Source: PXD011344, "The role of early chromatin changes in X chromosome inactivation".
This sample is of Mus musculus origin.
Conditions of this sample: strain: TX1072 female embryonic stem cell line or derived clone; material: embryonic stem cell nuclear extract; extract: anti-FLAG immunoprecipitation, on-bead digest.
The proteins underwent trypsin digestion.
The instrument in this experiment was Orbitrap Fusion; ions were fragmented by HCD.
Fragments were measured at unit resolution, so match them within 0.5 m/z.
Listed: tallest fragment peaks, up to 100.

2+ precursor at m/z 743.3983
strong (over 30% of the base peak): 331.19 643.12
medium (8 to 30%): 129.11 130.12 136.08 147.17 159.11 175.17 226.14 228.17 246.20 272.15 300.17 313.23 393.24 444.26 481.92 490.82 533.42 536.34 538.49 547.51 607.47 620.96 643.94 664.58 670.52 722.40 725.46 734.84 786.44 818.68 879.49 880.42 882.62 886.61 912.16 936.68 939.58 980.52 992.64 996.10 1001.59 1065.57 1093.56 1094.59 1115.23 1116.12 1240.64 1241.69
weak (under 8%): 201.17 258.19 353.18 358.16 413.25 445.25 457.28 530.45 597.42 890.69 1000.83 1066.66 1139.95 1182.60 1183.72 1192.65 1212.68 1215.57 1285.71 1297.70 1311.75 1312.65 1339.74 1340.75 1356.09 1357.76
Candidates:
1. HRLEPMDTIFVK: 99%
Formula: C67H108N18O18S
Monoisotopic mass: 1484.7810 Da
Error: +0.7 ppm
Backbone bonds with an ion: 8 of 11
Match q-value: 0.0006
Organism: Mus musculus
Residues whose order the peaks leave open: H1-R2, L3-E4, P5-M6
Assignments: {"y1-H2O": 129.11, "y1": 147.17, "b8(2+)": 490.82, "b10(2+)": 620.96, "b9(2+)": 547.51, "b9": 1093.56, "b10": 1240.64, "b7": 879.49, "b8": 980.52, "y3": 393.24, "y2-H2O": 228.17, "y2": 246.20, "y6": 722.40, "b10 M+1": 1241.69, "b11(2+)": 670.52, "b9 M+1": 1094.59, "b4": 536.34, "a9": 1065.57, "y5": 607.47, "b7 M+1": 880.42, "b11": 1339.74, "a10": 1212.68, "a11": 1311.75, "b11 M+1": 1340.75, "y10": 1192.65}